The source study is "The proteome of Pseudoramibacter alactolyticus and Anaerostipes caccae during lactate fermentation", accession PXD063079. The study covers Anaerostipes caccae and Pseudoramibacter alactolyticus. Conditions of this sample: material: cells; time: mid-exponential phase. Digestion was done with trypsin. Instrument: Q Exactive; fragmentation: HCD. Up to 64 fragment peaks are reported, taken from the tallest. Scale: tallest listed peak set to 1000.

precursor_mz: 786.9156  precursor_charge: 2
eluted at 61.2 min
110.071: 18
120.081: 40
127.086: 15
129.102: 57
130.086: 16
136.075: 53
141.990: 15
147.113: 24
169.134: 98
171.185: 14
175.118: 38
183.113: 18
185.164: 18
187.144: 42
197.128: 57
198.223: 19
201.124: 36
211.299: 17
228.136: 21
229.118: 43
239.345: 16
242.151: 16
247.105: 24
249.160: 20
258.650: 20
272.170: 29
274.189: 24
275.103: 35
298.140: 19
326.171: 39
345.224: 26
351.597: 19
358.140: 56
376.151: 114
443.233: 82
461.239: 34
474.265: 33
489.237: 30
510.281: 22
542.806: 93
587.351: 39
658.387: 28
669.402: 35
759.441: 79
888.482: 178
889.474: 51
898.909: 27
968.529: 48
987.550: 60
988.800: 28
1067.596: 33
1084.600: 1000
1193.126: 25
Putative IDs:
  (pyro)-QYTIPVETALEAVR | almost certain, 99%
Mods: cyclisation to pyroglutamate on the N-terminus
Elemental formula: C71H113N17O23
Theoretical neutral mass: 1571.8195 Da
Matched intensity: 73%
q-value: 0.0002
Source protein: Meso-diaminopimelate D-dehydrogenase (ANACAC_02722, B0MGK4)
Protein positions: 171-184
Neutral mass: 1571.817 Da
Residues whose order the peaks leave open: Q1-Y2
Fragment ions: 175.118 (y1 +R), 274.189 (y2 +V), 345.224 (y3 +A), 474.265 (y4 +E), 587.351 (y5 +L), 658.387 (y6 +A), 759.441 (y7 +T), 888.482 (y8 +E), 987.550 (y9 +V), 1084.600 (y10 +P), 542.806 (y10^2+), 275.103 (b2 +(pyro)-QY), 376.151 (b3 +T), 489.237 (b4 +I), 358.140 (b3-H2O), 247.105 (a2), 461.239 (a4), 169.134 (PV-CO internal), 197.128 (PV internal), 201.124 (VE-CO internal), 229.118 (VE internal), 326.171 (PVE internal), 136.075 (immonium Y)